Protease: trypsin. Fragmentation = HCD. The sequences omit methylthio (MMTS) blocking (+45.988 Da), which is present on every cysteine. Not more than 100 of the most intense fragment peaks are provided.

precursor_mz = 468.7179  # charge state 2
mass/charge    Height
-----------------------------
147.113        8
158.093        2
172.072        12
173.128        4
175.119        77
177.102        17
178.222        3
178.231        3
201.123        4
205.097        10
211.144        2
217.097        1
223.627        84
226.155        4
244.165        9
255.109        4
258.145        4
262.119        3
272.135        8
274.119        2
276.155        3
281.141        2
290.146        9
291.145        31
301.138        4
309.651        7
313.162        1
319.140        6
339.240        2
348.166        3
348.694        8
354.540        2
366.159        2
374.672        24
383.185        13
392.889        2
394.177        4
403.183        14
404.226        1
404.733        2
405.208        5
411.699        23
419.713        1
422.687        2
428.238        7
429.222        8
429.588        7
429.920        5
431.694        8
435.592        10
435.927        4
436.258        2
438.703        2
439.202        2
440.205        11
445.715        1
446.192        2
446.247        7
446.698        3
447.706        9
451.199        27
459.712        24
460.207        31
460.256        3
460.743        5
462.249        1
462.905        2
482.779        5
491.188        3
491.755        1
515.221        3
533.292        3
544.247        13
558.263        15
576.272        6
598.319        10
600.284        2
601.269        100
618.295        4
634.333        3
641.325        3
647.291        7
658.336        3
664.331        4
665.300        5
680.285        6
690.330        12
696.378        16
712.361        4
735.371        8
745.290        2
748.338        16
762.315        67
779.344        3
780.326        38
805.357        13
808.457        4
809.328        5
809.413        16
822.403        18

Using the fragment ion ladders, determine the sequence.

The precursor, m/z 468.7179 with charge state 2+, has neutral mass 935.421 Da.

Series: y; read from: C-terminus; start: water plus a proton (19.018):
y1 175.119: +156.101 = R
y2 290.146: +115.027 = D
y3 446.247: +156.101 = R
y5 618.295: +172.048 = a gap that fits D + G (order open)
Difference between MH+ and the last y ion: 318.13 = a gap of unknown composition

With a proton (1.007) as the starting point, the b ladder from the N-terminus reads:
b 172.072: +171.065 = a gap that fits G + N (order open)
b 319.140: +147.068 = F
b 491.188: +172.048 = a gap that fits D + G (order open)
b 647.291: +156.103 = R
b 762.315: +115.024 = D
What remains between the final b ion and the whole peptide (MH+, less water)? 156.10 = R

Partial sequence: [171.065 Da]F[172.048 Da]RDR.

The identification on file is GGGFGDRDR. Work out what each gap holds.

The gap of 171.065 is GGG, calculated 171.064.
The gap of 172.048 is GD, calculated 172.048.
Peptide mass: 935.421 Da (calculated).

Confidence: 0.99
Peak annotations: 175.119 is y1, 290.146 is y2, 446.247 is y3, 281.141 is y4(2+), 618.295 is y5, 309.651 is y5(2+), 383.185 is y6(2+), 411.699 is y7(2+), 440.205 is y8(2+), 172.072 is b3, 319.140 is b4, 491.188 is b6, 647.291 is b7, 762.315 is b8, 158.093 is y1-NH3, 272.135 is y2-H2O, 428.238 is y3-H2O, 429.222 is y3-NH3, 544.247 is y4-NH3, 600.284 is y5-H2O, 601.269 is y5-NH3, 301.138 is y5-NH3(2+), 748.338 is y6-NH3, 374.672 is y6-NH3(2+), 805.357 is y7-NH3, 403.183 is y7-NH3(2+), 431.694 is y8-NH3(2+), 745.290 is b8-NH3, 291.145 is a4, 459.712 is precursor-H2O(2+), 460.207 is precursor-NH3(2+), 177.102 is GF-CO internal, 205.097 is GF internal, 262.119 is GGF internal